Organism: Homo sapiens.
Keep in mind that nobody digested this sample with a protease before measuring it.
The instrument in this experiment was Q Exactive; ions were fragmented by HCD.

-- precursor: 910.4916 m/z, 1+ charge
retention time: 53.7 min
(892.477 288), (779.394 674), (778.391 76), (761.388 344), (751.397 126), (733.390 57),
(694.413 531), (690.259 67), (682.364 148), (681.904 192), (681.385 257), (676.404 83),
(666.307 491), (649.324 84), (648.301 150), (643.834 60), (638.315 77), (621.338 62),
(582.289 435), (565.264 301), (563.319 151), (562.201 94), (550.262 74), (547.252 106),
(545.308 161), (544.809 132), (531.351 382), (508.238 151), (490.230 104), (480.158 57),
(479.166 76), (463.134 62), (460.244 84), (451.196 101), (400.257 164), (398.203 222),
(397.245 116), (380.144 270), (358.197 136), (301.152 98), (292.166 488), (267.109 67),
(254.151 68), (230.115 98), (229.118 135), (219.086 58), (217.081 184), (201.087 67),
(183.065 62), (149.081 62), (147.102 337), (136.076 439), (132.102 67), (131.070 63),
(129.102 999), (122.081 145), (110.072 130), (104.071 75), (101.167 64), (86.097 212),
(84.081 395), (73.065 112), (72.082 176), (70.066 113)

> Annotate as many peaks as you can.
84.081: immonium K-NH3; 86.097: immonium L/I; 132.102: y1; 136.076: immonium Y; 217.081: b2; 292.166: int YK; 380.144: b3; 400.257: int KGTL; 490.230: b4-H2O; 508.238: b4; 531.351: y5; 547.252: b5-H2O; 565.264: b5; 638.315: a6; 648.301: b6-H2O; 666.307: b6; 676.404: y6-H2O; 694.413: y6; 751.397: a7; 761.388: b7-H2O; 779.394: b7; 892.477: precursor-H2O

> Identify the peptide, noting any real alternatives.
- TDYKGTLL (very strong)

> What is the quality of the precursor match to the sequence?
The computed m/z is 910.4880; the error is therefore +3.9 ppm.

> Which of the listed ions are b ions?
b2, b3, b4, b5, b6 and b7.

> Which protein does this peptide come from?
TIP41-like protein (TIPRL, O75663), residues 114 to 121.